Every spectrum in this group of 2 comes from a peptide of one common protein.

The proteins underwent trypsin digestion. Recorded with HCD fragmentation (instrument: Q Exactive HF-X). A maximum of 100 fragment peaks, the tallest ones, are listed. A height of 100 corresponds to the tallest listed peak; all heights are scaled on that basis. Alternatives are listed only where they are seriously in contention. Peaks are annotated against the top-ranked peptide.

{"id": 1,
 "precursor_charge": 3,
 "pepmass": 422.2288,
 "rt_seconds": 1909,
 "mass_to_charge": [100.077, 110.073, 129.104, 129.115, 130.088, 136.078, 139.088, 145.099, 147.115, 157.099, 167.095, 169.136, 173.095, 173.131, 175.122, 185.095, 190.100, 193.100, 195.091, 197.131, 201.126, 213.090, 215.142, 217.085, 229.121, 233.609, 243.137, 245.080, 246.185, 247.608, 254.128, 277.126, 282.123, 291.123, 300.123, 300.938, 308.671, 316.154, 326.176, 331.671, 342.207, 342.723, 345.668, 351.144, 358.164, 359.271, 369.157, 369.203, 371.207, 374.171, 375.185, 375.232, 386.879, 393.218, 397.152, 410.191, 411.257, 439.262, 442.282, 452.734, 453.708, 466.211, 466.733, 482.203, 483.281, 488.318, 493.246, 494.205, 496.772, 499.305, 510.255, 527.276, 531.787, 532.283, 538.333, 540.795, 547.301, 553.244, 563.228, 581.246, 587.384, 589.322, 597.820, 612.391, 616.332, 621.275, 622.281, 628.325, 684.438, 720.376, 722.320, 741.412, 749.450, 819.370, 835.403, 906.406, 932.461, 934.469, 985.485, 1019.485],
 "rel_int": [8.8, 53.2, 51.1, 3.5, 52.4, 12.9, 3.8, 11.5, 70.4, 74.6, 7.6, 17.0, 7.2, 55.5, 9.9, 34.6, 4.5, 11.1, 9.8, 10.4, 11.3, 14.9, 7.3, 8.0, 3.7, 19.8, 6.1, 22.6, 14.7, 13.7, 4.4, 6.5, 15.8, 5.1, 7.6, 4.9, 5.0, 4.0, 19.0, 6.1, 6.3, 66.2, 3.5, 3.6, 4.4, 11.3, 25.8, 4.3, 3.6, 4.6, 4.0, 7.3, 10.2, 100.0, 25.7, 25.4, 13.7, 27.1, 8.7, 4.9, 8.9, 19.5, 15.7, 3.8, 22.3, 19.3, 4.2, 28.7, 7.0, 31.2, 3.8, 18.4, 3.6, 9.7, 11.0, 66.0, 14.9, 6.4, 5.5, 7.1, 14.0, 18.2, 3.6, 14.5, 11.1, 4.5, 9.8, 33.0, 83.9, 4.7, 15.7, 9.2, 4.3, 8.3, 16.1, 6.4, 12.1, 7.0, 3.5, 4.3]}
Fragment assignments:
110.073 → H immonium
129.104 → y1-H2O
130.088 → y1-NH3
147.115 → y1
157.099 → a2
185.095 → b2
246.185 → y2
282.123 → internal SGH
291.123 → b6++
300.123 → b3
326.176 → internal PVE
342.207 → internal VEL
342.723 → y6++
359.271 → y3
393.218 → y11+++
397.152 → internal DSGH
411.257 → y7++
439.262 → internal PVEL
453.708 → b9++
483.281 → y9++
488.318 → y4
494.205 → internal PDSGH
510.255 → b10++
531.787 → y10-H2O++
532.283 → y10-NH3++
538.333 → internal PVELV
540.795 → y10++
563.228 → b6-H2O
587.384 → y5
589.322 → y11++
684.438 → y6
906.406 → b9
1019.485 → b10
Possible sequences: {"SPDSGHPVELVK": 0.99}
Probable co-eluting peptide: ATTNEHLGPIGR (3+, m/z 422.56): b2 173.095, y1 175.122, y4 442.282, y5 499.305, y6 612.391, y7 749.450

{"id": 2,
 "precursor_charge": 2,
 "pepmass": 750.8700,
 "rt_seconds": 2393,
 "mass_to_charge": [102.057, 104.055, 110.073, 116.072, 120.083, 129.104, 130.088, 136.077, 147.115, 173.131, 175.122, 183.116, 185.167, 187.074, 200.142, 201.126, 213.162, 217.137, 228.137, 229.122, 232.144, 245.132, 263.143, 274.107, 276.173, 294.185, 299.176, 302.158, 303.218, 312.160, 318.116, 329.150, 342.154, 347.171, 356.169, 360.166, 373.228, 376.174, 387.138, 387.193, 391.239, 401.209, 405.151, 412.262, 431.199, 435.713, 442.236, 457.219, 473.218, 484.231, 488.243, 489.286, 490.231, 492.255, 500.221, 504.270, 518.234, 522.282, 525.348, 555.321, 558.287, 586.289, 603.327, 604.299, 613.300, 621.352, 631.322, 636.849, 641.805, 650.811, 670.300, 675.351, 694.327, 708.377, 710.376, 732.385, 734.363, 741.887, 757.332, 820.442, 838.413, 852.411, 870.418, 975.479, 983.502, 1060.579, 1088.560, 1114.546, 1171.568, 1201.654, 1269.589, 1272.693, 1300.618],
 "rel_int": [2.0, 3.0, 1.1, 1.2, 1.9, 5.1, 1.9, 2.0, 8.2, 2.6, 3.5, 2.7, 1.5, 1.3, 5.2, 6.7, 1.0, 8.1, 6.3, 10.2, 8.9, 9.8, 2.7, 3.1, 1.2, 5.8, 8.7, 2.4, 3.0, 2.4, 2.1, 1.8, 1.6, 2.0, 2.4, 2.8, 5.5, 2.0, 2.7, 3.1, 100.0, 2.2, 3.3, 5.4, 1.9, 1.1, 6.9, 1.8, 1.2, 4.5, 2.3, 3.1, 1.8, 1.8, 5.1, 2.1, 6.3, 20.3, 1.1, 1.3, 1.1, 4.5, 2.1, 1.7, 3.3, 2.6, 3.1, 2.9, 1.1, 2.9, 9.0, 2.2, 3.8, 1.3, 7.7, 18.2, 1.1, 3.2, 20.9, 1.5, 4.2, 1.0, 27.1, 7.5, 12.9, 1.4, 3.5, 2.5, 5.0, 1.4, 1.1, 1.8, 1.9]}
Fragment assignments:
102.057 → E immonium
104.055 → M immonium
110.073 → H immonium
173.131 → a2
175.122 → y1
183.116 → b2-H2O
201.126 → b2
232.144 → y2
274.107 → internal SEG
302.158 → internal GMI
312.160 → b3-H2O
318.116 → internal EGM
347.171 → y3
387.193 → b4
405.151 → internal SEGM
431.199 → internal EGMI
435.713 → y8++
484.231 → y4
492.255 → y9++
500.221 → b5-H2O
518.234 → b5
586.289 → y11++
603.327 → a6
631.322 → b6
641.805 → y12-H2O++
650.811 → y12++
670.300 → y6
694.327 → y13++
757.332 → y7
852.411 → y8-H2O
870.418 → y8
983.502 → y9
1114.546 → y10
1171.568 → y11
1269.589 → b12
1300.618 → y12
Possible sequences: {"LSEGMILSGEHDGR": 0.99}

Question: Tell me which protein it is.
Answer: Methionine--tRNA ligase (metS, A0A1D2KGM5, Brochothrix thermosphacta).

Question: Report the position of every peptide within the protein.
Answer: SPDSGHPVELVK (158-169), LSEGMILSGEHDGR (634-647).

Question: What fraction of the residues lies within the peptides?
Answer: Coverage: 26 of 664 residues, 4%.